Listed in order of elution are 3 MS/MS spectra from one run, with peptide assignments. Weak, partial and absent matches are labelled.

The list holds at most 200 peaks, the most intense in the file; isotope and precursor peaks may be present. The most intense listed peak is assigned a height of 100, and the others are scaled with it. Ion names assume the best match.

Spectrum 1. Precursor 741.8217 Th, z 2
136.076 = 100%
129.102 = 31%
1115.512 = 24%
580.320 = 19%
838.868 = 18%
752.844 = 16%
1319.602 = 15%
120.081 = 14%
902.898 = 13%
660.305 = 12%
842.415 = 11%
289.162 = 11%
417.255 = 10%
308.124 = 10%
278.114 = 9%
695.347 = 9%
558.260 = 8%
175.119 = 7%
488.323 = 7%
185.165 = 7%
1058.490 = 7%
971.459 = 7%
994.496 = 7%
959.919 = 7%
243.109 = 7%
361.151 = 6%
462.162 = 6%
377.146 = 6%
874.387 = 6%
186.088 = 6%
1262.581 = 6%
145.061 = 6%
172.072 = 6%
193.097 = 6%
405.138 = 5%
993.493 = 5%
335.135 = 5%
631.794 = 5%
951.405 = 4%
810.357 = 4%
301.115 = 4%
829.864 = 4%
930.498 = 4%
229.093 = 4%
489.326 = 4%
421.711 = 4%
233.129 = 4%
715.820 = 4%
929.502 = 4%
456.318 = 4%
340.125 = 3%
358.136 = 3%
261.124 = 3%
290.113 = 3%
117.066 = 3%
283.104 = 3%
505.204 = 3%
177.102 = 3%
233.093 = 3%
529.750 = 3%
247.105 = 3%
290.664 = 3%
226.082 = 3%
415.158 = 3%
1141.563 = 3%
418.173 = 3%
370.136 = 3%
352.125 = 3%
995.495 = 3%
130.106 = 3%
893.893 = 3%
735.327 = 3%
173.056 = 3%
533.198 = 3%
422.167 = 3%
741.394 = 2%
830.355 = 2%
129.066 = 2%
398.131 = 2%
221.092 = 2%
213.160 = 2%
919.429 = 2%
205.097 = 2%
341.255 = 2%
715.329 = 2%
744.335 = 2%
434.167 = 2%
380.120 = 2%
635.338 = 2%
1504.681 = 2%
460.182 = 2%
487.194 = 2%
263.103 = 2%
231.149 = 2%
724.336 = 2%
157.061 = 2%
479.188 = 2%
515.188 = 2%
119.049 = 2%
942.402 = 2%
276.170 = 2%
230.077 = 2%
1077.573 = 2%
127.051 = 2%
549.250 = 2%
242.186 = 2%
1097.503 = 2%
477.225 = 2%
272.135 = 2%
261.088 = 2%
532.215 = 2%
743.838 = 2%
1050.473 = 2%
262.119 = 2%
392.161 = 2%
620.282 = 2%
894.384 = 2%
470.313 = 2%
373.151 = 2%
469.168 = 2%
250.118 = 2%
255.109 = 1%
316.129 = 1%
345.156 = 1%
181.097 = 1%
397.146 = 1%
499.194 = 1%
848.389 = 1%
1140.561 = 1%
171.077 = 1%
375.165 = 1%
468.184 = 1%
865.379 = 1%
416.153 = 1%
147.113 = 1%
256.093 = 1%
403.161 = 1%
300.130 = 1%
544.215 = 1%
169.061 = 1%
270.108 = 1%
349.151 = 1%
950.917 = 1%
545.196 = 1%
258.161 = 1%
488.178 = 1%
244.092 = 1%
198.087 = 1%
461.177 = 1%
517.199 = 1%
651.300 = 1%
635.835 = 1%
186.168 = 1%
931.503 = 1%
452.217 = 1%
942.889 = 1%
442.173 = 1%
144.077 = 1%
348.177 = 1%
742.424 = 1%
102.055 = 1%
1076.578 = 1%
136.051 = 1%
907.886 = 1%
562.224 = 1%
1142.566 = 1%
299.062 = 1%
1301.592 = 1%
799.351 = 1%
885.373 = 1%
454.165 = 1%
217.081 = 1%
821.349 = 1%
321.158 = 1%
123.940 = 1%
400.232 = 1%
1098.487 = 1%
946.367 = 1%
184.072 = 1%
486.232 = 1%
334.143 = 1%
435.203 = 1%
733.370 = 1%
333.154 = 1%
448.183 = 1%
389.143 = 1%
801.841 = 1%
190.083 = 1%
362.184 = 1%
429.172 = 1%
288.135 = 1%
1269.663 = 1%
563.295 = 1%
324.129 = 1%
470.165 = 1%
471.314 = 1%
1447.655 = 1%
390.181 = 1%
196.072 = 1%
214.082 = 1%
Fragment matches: none
Candidates, best first: unassigned
Neutral mass: 1481.629 Da

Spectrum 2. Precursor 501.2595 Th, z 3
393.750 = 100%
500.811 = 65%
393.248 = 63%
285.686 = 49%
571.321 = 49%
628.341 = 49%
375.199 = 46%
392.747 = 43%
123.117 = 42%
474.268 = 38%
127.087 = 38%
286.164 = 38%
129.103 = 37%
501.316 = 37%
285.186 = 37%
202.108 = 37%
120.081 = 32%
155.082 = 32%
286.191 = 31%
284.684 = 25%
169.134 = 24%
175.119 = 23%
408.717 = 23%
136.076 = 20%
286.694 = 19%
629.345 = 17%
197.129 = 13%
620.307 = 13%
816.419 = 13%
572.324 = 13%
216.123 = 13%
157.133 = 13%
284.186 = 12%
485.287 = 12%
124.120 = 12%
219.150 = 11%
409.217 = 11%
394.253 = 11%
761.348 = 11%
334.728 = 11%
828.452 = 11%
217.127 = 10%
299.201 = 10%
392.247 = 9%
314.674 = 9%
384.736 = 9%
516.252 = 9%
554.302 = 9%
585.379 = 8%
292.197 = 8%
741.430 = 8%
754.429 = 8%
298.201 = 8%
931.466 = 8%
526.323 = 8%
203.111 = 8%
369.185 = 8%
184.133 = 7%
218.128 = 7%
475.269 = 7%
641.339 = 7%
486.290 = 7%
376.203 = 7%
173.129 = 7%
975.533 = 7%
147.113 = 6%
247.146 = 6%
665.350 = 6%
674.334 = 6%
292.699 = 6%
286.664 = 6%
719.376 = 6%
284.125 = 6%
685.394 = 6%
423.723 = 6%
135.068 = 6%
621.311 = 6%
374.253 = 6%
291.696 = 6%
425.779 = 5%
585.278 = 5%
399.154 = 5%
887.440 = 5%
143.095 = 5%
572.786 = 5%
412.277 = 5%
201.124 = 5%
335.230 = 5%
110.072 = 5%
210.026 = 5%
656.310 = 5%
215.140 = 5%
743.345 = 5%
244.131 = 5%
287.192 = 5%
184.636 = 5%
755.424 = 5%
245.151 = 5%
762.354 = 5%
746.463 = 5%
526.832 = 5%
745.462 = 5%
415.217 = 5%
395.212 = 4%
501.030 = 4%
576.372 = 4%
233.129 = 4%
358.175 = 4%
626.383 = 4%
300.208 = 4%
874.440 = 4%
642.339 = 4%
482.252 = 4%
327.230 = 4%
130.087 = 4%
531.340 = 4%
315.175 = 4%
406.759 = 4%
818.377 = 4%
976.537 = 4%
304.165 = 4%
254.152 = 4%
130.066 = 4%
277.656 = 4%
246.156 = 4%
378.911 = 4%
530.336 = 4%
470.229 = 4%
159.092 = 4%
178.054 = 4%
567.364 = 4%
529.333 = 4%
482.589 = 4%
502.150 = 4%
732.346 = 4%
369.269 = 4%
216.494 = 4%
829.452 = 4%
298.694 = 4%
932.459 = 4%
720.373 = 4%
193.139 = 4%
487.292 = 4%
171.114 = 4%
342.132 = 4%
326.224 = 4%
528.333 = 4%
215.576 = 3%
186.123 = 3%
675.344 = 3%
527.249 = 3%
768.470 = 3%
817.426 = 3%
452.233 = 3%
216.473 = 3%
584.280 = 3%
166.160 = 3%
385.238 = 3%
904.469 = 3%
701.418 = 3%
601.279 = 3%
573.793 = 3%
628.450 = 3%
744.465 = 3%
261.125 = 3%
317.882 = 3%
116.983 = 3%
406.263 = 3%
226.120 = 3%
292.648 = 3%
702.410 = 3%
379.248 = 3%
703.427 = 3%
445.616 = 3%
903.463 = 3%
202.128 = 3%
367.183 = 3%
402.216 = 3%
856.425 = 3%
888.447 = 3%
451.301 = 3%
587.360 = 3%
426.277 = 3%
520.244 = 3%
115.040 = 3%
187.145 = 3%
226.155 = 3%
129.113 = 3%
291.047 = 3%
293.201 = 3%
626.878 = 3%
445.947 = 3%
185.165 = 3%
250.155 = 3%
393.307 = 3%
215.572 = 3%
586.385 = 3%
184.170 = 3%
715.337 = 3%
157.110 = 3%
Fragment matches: 571.321 = y(5), 628.341 = y(6), 375.199 = y(3), 474.268 = y(4), 127.087 = a(2), 286.164 = y(5)²⁺, 120.081 = imm. F, 155.082 = b(2), 175.119 = y(1), 629.345 = y(6) 13C, 572.324 = y(5) 13C, 761.348 = b(7), 828.452 = y(8), 314.674 = y(6)²⁺, 554.302 = y(5)-NH3, 741.430 = y(7), 931.466 = b(9), 475.269 = y(4) 13C, 376.203 = y(3) 13C, 975.533 = y(9), 665.350 = y(12)-H2O²⁺, 286.664 = y(5)²⁺ 13C, 284.125 = b(3), 399.154 = b(4), 656.310 = b(6)-H2O, 743.345 = b(7)-H2O, 762.354 = b(7) 13C, 358.175 = y(3)-NH3, 874.440 = b(8), 482.252 = y(13)³⁺, 315.175 = y(6)²⁺ 13C, 976.537 = y(9) 13C, 304.165 = y(2), 254.152 = internal GPV, 277.656 = y(5)-NH3²⁺, 470.229 = internal PEDK, 482.589 = y(13)³⁺ 13C, 829.452 = y(8) 13C, 342.132 = internal PED, 527.249 = b(5), 904.469 = a(9) 13C, 903.463 = a(9), 856.425 = b(8)-H2O, 520.244 = internal EDKF, 129.113 = imm. R, 157.110 = y(1)-H2O
Candidates, best first:
- GPEDKFSLGPVAER: 99%
Formula: C66H104N18O22
Error: -0.4 ppm
Share of listed intensity explained: 29%
Species: Ectocarpus siliculosus
Neutral mass: 1500.757 Da

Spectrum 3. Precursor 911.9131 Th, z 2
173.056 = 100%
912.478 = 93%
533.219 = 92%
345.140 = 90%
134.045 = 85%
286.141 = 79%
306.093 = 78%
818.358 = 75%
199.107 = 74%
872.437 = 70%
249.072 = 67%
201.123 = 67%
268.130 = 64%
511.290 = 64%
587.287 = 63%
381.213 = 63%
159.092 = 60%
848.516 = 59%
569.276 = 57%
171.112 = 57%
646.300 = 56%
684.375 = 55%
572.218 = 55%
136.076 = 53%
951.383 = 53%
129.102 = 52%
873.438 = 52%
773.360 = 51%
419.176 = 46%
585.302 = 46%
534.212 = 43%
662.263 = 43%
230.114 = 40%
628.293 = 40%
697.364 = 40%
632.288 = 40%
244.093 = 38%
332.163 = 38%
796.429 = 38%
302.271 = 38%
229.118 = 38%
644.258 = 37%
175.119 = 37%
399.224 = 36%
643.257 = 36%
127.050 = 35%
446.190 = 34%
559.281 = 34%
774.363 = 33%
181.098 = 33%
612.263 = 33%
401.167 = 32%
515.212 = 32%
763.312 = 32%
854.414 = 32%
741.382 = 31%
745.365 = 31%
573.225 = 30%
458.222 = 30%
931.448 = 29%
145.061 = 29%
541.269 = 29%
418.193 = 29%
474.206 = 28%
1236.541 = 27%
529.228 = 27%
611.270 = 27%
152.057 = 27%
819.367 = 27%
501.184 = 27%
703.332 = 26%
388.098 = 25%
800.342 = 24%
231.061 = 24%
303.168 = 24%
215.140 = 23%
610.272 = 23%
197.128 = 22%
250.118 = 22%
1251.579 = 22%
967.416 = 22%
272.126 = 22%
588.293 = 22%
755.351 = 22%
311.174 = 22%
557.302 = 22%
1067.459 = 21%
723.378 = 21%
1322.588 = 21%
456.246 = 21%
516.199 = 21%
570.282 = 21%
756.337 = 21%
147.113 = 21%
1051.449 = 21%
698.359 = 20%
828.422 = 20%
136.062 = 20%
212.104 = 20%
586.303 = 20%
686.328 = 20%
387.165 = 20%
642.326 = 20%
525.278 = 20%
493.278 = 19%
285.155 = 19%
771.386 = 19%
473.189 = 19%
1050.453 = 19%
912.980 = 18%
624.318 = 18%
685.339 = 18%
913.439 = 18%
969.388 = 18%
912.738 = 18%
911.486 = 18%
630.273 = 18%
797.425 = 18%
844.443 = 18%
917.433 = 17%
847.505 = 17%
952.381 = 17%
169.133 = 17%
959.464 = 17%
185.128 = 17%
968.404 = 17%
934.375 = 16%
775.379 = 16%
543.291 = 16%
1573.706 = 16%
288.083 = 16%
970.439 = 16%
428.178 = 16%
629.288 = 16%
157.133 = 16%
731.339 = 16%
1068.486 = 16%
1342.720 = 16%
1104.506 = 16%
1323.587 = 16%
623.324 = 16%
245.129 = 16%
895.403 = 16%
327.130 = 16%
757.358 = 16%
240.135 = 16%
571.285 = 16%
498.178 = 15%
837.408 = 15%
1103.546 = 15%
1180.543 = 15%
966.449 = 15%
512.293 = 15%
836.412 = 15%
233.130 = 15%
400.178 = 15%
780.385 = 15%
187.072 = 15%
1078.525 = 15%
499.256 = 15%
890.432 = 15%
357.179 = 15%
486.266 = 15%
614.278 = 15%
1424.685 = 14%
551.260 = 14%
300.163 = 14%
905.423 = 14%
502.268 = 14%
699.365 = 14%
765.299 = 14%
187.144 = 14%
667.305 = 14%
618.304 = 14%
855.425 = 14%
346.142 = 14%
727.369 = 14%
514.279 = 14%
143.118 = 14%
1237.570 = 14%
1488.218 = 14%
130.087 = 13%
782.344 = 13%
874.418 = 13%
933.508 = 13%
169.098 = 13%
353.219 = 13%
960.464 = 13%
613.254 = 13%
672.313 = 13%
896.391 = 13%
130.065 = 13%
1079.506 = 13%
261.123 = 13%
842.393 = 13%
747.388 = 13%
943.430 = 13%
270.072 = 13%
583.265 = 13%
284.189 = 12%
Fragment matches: 345.140 = internal TQD, 134.045 = y(1), 286.141 = internal PTS, 306.093 = y(3), 872.437 = b(8), 249.072 = y(2), 268.130 = internal PTS-H2O, 587.287 = b(6), 159.092 = imm. W, 569.276 = b(6)-H2O, 684.375 = internal PTSLWV, 951.383 = y(9), 873.438 = b(8) 13C, 773.360 = b(7), 419.176 = y(4), 585.302 = internal PTSLW, 534.212 = y(5), 662.263 = y(6), 644.258 = y(6)-H2O, 399.224 = internal PTSL, 446.190 = internal TTQD, 774.363 = b(7) 13C, 401.167 = y(4)-H2O, 763.312 = y(7), 854.414 = b(8)-H2O, 458.222 = internal TQDL, 418.193 = internal STTQ, 474.206 = b(5), 1236.541 = y(11), 231.061 = y(2)-H2O, 588.293 = b(6) 13C, 755.351 = b(7)-H2O, 516.199 = y(5)-H2O, 570.282 = b(6)-H2O 13C, 1051.449 = y(10) 13C, 586.303 = internal PTSLW 13C, 387.165 = b(4), 1050.453 = y(10), 844.443 = a(8), 952.381 = y(9) 13C, 959.464 = b(9), 934.375 = y(9)-NH3, 288.083 = y(3)-H2O, 327.130 = internal TQD-H2O, 571.285 = b(6)-H2O 13C2, 357.179 = internal QDL, 346.142 = internal TQD 13C, 960.464 = b(9) 13C
Candidates, best first:
- GMPTSLWVSTTQDLGDD: 99%
Formula: C77H119N19O30S
Error: +1.4 ppm
Share of listed intensity explained: 33%
Species: Ectocarpus siliculosus
Neutral mass: 1821.812 Da

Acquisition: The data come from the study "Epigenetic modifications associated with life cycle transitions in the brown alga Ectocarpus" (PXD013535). The material is from Ectocarpus siliculosus. The sample was digested using trypsin. Note that the data were acquired on Q Exactive HF-X with HCD fragmentation.